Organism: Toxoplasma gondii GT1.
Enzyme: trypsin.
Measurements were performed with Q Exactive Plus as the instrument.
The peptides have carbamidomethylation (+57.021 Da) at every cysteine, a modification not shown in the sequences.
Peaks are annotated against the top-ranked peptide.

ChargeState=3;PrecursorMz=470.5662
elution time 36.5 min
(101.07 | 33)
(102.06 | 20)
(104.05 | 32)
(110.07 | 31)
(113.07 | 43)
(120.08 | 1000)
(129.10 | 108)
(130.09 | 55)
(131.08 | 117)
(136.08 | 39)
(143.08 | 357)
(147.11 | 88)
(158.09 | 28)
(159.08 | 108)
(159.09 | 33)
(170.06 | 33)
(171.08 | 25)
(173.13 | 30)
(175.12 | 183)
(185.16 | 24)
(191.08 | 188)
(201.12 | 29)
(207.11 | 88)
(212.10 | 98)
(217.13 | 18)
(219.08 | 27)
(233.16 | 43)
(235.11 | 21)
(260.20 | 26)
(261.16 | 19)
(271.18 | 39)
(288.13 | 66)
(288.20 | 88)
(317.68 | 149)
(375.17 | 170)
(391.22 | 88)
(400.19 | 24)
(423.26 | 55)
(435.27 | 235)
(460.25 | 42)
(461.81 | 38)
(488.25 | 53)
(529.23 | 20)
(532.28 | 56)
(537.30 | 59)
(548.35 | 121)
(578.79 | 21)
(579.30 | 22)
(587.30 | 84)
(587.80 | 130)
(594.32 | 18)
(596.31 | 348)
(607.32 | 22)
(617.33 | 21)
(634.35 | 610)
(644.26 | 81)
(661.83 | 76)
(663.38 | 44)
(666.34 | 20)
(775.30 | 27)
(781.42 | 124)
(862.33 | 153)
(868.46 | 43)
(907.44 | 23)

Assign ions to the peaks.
{"Imm-Q": 101.07, "Imm-E": 102.06, "Imm-M": 104.05, "Imm-F": 120.08, "y1-NH3": 158.09, "y1": 175.12, "a2": 191.08, "b2": 219.08, "IF-CO internal": 233.16, "IF internal": 261.16, "y2-NH3": 271.18, "y2": 288.20, "QRD internal": 400.19, "y3": 435.27, "QRDE internal": 529.23, "y8++": 532.28, "y4": 548.35, "y9-H2O++": 587.30, "y9-NH3++": 587.80, "y9++": 596.31, "y10++": 661.83, "y5": 663.38, "b7": 862.33, "y7": 907.44}

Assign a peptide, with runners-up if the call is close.
SMQRDEDIFLR, probability 0.99

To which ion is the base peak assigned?
m/z 120.08 is due to Imm-F, that is, the immonium ion of phenylalanine.

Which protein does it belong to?
Dense granule protein 1 (GRA1, P13403), residues 108 to 118; number of other genes with the same peptide: 1.